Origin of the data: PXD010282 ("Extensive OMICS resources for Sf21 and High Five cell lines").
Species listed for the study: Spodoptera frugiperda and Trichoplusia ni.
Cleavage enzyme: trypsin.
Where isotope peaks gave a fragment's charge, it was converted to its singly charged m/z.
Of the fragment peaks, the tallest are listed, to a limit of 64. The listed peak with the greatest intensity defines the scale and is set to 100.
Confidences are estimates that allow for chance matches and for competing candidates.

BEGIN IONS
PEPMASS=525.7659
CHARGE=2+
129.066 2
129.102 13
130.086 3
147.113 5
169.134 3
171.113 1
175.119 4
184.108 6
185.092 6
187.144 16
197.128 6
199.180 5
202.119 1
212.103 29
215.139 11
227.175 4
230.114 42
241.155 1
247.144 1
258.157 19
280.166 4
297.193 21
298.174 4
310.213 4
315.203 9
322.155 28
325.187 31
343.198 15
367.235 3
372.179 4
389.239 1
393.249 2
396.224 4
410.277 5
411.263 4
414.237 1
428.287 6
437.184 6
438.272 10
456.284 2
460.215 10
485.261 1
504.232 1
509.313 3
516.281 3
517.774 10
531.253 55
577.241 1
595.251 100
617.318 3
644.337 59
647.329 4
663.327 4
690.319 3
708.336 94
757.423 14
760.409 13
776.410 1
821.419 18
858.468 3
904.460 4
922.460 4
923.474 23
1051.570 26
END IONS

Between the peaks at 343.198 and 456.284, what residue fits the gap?
The peaks are 113.086 apart, matching leucine or isoleucine (L/I) with residue mass 113.084.

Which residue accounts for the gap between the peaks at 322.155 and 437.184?
Observed difference: 115.029. Matching residue: aspartate (D). Residue mass: 115.027.

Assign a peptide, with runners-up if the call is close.
GATLLASDM[Oxidation]R (high)

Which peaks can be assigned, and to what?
[(175.119, "y1"), (322.155, "y2"), (437.184, "y3"), (595.251, "y5"), (708.336, "y6"), (821.419, "y7"), (922.460, "y8"), (129.066, "b2"), (230.114, "b3"), (343.198, "b4"), (456.284, "b5"), (258.157, "y2-CH4SO"), (460.215, "y4-CH4SO"), (531.253, "y5-CH4SO"), (577.241, "y5-H2O"), (644.337, "y6-CH4SO"), (690.319, "y6-H2O"), (757.423, "y7-CH4SO"), (858.468, "y8-CH4SO"), (904.460, "y8-H2O"), (212.103, "b3-H2O"), (325.187, "b4-H2O"), (438.272, "b5-H2O"), (509.313, "b6-H2O"), (202.119, "a3"), (315.203, "a4"), (428.287, "a5"), (187.144, "internal TL-CO"), (197.128, "internal TL-H2O"), (199.180, "internal LL-CO"), (215.139, "internal TL"), (227.175, "internal LL")]

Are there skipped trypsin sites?
No site was missed.